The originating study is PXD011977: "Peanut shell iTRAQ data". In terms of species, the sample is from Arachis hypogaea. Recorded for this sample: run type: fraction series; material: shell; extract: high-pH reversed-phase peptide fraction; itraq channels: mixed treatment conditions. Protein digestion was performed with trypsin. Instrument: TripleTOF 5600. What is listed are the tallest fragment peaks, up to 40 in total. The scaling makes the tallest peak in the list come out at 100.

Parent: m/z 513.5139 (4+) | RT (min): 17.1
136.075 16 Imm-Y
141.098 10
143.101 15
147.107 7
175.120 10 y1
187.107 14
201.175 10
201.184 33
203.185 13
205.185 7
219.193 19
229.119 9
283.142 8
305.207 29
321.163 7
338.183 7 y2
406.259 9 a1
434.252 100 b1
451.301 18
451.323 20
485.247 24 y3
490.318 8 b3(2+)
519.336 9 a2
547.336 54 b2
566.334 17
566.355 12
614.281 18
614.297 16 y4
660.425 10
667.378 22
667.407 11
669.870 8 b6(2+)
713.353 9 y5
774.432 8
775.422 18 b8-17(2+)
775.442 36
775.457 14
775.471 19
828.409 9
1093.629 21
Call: [iTRAQ8plex]-ELK[iTRAQ8plex]DEDVEFYR [99%]
Modified residues: an iTRAQ 8-plex tag on the N-terminus and an iTRAQ 8-plex tag on K3
Calculated monoisotopic mass: 2050.0832 Da
Precursor mass error: -27.6 ppm
Intensity explained: 41%
Cleavages seen: 8 of 10
Observed mass: 2050.026 Da